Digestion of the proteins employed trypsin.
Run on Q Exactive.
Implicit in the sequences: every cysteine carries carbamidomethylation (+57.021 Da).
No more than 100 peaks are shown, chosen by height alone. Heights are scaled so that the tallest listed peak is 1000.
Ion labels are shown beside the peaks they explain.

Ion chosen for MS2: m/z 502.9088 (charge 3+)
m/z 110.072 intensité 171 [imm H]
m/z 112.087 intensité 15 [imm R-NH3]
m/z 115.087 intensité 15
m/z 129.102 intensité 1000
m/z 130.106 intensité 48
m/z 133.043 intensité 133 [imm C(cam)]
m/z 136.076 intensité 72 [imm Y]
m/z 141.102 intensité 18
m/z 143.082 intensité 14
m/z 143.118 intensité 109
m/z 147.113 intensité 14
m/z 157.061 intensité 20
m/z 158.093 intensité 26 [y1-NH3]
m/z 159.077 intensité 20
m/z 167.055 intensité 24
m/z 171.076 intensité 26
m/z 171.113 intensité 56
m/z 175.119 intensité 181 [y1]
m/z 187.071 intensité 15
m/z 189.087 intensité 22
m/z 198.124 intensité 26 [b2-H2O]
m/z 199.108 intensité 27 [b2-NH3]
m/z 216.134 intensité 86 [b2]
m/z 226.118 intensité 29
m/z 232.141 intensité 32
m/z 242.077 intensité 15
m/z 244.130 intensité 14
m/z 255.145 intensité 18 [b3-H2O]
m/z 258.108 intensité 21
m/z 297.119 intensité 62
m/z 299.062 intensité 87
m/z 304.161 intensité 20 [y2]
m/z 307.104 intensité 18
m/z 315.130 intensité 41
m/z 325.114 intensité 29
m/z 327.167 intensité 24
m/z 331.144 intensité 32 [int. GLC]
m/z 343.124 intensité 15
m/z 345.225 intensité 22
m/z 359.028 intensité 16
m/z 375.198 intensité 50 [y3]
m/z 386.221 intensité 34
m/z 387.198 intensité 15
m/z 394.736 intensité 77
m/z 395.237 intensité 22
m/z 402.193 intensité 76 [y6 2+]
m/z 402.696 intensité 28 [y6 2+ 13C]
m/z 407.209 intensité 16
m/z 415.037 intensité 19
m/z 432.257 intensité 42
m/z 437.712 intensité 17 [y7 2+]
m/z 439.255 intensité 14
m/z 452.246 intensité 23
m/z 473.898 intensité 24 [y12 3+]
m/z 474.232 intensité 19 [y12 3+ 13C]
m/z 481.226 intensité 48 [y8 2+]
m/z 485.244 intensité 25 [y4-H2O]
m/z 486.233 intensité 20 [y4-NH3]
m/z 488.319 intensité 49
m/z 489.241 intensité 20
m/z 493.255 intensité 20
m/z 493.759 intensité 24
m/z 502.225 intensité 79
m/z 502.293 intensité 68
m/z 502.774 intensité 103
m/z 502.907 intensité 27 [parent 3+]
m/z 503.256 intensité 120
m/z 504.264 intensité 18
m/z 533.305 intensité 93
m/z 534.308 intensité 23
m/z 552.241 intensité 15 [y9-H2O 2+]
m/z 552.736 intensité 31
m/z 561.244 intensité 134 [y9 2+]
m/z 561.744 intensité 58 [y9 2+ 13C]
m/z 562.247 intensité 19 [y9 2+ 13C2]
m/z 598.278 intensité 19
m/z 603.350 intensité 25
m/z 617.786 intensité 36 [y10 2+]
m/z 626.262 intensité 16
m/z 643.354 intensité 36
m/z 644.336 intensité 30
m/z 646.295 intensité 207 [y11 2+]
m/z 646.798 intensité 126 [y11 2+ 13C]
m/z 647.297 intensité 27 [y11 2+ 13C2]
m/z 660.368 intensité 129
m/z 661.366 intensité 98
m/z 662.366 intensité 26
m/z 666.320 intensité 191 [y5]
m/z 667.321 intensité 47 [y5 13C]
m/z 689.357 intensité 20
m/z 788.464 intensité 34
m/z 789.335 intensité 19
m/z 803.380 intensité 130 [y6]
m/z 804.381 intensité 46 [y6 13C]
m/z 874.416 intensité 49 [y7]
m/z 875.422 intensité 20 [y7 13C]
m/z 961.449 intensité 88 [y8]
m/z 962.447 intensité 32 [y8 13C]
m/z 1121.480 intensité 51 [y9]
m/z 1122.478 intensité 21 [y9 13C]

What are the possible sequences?
SKGLCSAHYQAER (99%)